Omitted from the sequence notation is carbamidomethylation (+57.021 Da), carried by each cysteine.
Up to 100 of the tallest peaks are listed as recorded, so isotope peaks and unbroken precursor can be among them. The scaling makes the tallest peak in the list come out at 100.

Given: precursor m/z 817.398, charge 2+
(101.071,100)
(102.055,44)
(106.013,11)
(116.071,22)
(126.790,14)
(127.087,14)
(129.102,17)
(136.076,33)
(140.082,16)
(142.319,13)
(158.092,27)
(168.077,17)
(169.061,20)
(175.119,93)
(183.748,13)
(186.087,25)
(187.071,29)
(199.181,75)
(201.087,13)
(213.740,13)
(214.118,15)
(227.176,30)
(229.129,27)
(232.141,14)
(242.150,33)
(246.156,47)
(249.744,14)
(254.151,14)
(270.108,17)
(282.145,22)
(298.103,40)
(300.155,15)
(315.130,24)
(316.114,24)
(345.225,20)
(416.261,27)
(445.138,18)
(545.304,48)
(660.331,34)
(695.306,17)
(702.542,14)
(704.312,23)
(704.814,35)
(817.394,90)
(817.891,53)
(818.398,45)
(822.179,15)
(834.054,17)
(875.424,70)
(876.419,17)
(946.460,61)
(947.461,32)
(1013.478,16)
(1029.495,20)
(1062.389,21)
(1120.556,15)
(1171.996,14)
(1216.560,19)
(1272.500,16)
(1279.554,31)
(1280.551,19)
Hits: {"LLQGEM(+15.99)ASQDEAVAR": "99%"}
Calculated monoisotopic mass: 1632.7777 Da | Explained intensity: 75% | Bonds covered: 10 of 14 | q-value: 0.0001 | Protein: BMA-MYO-3 (Bma-myo-3, A0A1P6BIP7) | Organism: Brugia malayi | Precursor neutral mass: 1632.781 Da | Order not fixed by the main ion series: G4-M6, S8-Q9
Fragment assignments:
101.071  Imm-Q
102.055  Imm-E
158.092  y1-NH3
169.061  GE-H2O internal
175.119  y1
186.087  QG internal
187.071  GE internal
199.181  a2
201.087  EA internal
227.176  b2
229.129  y2-NH3
242.150  LQ internal
246.156  y2
282.145  EAV-H2O internal
298.103  DEA-H2O internal
300.155  EAV internal
315.130  QGE internal
316.114  DEA internal
345.225  y3
416.261  y4
545.304  y5
660.331  y6
695.306  y13-H2O²⁺
704.312  y13²⁺
704.814  y13²⁺ M+1
817.394  precursor²⁺
817.891  precursor²⁺ M+1
818.398  precursor²⁺ M+2
875.424  y8
946.460  y9
947.461  y9 M+1
1029.495  y10-CH4SO
1279.554  y12
1280.551  y12 M+1

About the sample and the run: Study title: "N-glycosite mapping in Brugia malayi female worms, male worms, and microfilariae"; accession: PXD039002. The material is from Brugia malayi. Recorded for this sample: material: whole worms; time: adult male; treatment: PNGase F deglycosylation in 18O water; extract: total tryptic peptides (no enrichment). The proteins were cleaved with trypsin. Spectra were acquired on Q Exactive.